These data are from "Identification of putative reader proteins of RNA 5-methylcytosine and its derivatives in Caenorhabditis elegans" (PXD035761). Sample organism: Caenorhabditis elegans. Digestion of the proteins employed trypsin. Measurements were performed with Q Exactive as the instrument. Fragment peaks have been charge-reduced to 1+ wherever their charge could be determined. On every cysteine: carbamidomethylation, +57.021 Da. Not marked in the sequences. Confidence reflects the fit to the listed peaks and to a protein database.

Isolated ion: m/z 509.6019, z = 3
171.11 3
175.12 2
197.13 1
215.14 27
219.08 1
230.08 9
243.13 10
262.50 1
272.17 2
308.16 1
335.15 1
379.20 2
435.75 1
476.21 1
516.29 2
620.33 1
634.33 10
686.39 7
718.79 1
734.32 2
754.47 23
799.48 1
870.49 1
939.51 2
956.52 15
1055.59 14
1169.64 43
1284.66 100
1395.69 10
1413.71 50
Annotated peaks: no assignments
Possible peptides: unknown
Measured neutral mass: 1525.784 Da